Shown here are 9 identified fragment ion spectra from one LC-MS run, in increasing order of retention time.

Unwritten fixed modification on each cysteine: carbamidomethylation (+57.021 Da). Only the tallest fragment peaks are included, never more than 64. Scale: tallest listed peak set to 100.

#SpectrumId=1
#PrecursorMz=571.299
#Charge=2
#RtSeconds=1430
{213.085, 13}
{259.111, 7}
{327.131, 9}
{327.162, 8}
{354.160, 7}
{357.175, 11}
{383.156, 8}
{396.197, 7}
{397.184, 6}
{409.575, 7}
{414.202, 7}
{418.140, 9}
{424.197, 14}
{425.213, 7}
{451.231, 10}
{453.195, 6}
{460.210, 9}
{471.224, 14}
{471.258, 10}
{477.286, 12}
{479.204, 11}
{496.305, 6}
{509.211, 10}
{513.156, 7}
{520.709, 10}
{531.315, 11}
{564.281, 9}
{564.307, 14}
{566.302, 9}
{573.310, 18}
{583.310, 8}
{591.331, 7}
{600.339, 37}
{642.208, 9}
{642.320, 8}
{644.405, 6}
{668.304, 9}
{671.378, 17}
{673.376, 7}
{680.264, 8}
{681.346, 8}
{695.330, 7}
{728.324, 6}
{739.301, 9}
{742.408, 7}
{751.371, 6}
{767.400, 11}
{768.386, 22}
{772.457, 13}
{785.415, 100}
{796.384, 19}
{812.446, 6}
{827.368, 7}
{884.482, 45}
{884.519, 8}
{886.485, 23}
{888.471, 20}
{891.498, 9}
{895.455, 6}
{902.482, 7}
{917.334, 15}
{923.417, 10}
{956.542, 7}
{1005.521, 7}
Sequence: ADAVNALNEPK
Estimated probability: 90%
Next best: -
Labelled peaks:
  600.339 y5
  671.378 y6
  785.415 y7
  884.482 y8
  357.175 b4
  471.224 b5
  583.310 y5-NH3
  767.400 y7-H2O
  768.386 y7-NH3
  751.371 b8-H2O

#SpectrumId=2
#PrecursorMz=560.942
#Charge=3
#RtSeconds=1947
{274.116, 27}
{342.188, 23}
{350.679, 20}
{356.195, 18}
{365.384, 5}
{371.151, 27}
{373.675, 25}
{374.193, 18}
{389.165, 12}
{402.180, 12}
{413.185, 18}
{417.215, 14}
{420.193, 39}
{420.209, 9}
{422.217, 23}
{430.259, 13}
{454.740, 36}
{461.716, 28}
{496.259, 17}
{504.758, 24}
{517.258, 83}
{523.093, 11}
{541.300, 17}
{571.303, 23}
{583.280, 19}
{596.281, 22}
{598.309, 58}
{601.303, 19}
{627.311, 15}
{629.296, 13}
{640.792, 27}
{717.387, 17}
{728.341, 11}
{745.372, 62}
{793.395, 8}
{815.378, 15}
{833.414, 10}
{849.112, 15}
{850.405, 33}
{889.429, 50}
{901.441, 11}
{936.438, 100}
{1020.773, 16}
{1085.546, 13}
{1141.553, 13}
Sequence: RGAGAQGFSGFQPSDAK
Estimated probability: 90%
Next best: -
Labelled peaks:
  420.209 y4
  517.258 y5
  936.438 y9
  342.188 b4
  598.309 b7
  745.372 b8
  889.429 b10
  627.311 y6-H2O
  728.341 b8-NH3
  815.378 b9-NH3

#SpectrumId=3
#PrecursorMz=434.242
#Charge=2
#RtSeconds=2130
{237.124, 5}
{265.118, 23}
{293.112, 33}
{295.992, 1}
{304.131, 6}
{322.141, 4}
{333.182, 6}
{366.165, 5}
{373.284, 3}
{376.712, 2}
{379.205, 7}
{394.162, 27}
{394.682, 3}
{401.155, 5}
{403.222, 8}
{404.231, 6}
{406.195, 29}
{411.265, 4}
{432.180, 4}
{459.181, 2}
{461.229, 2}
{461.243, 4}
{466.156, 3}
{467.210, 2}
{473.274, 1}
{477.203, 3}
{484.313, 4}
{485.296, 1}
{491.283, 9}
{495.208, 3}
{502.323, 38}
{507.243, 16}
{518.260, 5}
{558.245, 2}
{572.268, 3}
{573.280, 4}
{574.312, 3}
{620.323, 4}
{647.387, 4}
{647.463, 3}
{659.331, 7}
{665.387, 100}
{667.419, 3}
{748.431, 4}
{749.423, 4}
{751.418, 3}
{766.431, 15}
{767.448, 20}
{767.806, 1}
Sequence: TTYELIK
Estimated probability: 90%
Next best: -
Labelled peaks:
  373.284 y3
  502.323 y4
  665.387 y5
  766.431 y6
  366.165 b3
  495.208 b4
  484.313 y4-H2O
  485.296 y4-NH3
  748.431 y6-H2O
  477.203 b4-H2O
  467.210 a4
  237.124 TY-CO internal
  265.118 TY internal
  293.112 YE internal
  394.162 TYE internal
  406.195 YEL internal
  507.243 TYEL internal

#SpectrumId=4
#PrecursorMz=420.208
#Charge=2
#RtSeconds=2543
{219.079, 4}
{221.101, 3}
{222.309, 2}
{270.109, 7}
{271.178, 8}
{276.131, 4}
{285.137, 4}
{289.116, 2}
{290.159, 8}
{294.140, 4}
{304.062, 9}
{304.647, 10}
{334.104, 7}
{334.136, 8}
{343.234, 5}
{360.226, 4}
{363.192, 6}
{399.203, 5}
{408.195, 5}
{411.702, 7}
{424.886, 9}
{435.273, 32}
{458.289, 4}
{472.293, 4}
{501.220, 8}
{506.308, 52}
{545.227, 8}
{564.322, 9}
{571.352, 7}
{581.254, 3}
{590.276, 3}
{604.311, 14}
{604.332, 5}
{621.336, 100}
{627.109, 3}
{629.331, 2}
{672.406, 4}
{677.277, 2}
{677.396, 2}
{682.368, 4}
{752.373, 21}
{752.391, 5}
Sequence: SMDAFIR
Estimated probability: 99%
Next best: -
Labelled peaks:
  435.273 y3
  506.308 y4
  621.336 y5
  752.373 y6
  219.079 b2
  334.104 b3
  271.178 y2-NH3
  604.311 y5-NH3
  334.136 DAF internal

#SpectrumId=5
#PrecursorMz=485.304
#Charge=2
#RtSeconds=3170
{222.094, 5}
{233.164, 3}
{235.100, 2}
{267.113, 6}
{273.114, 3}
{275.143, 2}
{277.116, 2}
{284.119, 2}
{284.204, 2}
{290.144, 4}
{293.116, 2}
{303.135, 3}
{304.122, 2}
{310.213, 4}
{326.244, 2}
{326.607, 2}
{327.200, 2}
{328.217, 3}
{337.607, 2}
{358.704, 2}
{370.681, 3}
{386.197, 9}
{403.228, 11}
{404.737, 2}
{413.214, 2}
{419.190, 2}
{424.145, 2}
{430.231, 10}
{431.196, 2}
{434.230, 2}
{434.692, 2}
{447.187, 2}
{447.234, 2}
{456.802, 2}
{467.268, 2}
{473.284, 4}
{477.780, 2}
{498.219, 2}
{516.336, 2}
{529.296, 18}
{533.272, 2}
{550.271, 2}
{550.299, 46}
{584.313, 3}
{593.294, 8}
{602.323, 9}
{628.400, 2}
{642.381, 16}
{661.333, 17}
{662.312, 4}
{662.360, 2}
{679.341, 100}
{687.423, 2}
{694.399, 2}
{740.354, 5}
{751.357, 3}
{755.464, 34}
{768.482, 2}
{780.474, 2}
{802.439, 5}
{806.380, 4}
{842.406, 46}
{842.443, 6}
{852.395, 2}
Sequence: TILLVGPEK
Estimated probability: 99%
Next best: -
Labelled peaks:
  430.231 y4
  529.296 y5
  642.381 y6
  755.464 y7
  310.213 b3-H2O

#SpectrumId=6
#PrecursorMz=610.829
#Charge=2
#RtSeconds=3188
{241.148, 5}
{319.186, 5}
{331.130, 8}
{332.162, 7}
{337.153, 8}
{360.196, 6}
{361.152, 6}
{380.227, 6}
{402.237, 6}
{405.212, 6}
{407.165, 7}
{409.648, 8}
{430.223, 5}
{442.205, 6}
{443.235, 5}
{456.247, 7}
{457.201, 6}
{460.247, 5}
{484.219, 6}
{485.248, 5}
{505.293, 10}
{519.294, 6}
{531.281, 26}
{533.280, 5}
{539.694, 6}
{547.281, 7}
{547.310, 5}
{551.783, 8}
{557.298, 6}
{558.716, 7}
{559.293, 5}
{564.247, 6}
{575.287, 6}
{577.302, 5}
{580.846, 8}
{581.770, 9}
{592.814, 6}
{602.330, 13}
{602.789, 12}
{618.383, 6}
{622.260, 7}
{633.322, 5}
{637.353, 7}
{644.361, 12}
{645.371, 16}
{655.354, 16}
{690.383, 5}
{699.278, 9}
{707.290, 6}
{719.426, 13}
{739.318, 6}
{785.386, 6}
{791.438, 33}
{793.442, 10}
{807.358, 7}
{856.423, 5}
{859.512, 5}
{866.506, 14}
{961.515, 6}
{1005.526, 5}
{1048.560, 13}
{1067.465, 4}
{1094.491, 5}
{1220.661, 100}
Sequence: TASGIFIPDTAK
Estimated probability: 90%
Next best: -
Labelled peaks:
  531.281 y5
  644.361 y6
  791.438 y7
  1048.560 y10
  430.223 b5
  577.302 b6
  690.383 b7
  551.783 y11-NH3(2+)
  559.293 b6-H2O
  402.237 a5

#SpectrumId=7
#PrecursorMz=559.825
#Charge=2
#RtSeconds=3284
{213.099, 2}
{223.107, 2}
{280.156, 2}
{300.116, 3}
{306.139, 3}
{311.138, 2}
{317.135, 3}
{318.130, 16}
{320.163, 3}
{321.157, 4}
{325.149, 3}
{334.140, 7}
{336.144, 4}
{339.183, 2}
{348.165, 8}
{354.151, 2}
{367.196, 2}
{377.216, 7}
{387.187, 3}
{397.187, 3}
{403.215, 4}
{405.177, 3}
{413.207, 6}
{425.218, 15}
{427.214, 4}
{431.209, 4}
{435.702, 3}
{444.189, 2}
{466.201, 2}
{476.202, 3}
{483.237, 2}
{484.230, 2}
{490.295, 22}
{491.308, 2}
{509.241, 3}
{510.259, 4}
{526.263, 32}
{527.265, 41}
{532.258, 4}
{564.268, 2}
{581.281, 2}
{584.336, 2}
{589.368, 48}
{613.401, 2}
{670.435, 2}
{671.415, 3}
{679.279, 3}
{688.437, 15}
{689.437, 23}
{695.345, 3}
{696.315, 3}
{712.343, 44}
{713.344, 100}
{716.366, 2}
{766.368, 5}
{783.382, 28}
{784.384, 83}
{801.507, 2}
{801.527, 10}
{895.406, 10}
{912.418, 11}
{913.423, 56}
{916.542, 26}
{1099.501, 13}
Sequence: TTDLVVLTTR
Estimated probability: 99%
Next best: -
Labelled peaks:
  377.216 y3
  490.295 y4
  589.368 y5
  688.437 y6
  801.527 y7
  916.542 y8
  318.130 b3
  431.209 b4
  670.435 y6-H2O
  671.415 y6-NH3
  300.116 b3-H2O
  413.207 b4-H2O
Probable co-eluting peptide: GFEAWTSYR (2+), giving b3 334.140, b4 405.177, y3 425.218, y4 526.263, y5 712.343, y6 783.382, y7 912.418

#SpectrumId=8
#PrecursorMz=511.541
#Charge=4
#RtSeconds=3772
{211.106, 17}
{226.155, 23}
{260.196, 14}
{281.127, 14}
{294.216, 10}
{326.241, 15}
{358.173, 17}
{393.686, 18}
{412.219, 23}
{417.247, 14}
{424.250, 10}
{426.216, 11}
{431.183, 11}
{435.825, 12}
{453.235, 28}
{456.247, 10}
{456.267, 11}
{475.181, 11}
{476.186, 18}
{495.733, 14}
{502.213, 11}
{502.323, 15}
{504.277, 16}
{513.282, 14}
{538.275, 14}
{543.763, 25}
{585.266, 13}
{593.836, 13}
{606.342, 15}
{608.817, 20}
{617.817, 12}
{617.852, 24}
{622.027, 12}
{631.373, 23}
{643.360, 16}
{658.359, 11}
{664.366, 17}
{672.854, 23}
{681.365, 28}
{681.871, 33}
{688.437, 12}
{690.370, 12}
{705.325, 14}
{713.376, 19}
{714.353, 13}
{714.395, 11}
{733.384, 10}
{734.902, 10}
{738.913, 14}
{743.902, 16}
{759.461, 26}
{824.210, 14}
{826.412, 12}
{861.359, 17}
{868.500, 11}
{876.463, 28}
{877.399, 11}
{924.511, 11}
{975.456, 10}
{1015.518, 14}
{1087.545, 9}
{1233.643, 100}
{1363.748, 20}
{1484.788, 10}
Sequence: VQEVIIKPDFDKEEILK
Estimated probability: 90%
Next best: -
Labelled peaks:
  260.196 y2
  502.323 y4
  631.373 y5
  759.461 y6
  1233.643 y10
  681.365 y11(2+)
  456.247 b4
  608.817 y10-NH3(2+)
  672.854 y11-NH3(2+)
  211.106 b2-NH3
  475.181 PDFD internal
  502.213 DKEE internal
  681.871 y11(2+)+i

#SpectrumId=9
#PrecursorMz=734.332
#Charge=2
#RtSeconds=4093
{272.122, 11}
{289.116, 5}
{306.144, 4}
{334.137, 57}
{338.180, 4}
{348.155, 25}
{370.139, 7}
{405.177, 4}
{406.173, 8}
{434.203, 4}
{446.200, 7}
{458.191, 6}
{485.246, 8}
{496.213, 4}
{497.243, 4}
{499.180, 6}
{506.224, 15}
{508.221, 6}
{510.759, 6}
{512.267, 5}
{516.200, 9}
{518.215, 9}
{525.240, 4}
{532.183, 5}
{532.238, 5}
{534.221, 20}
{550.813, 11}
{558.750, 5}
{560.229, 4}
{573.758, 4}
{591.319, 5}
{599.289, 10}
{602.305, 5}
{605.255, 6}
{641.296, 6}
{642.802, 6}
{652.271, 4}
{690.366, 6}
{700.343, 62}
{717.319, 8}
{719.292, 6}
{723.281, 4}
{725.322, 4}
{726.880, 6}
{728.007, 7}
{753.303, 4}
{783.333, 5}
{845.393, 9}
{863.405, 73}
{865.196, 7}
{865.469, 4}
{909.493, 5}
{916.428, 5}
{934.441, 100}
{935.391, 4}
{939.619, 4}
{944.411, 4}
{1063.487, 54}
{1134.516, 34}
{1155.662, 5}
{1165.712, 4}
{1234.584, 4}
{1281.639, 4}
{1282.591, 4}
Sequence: DAFAEAYTNFYR
Estimated probability: 99%
Next best: -
Labelled peaks:
  338.180 y2
  485.246 y3
  599.289 y4
  700.343 y5
  863.405 y6
  934.441 y7
  1063.487 y8
  532.238 y8(2+)
  1134.516 y9
  641.296 y10(2+)
  334.137 b3
  405.177 b4
  534.221 b5
  605.255 b6
  845.393 y6-H2O
  916.428 y7-H2O
  558.750 y9-H2O(2+)
  516.200 b5-H2O
  306.144 a3
  506.224 a5
  725.322 prec-H2O(2+)
  272.122 AEA internal
  348.155 FAE internal

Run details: Biological source: Flavobacterium johnsoniae. Recorded for this sample: medium: CYE medium. Peptides were produced with trypsin as the protease. Acquired on timsTOF Pro.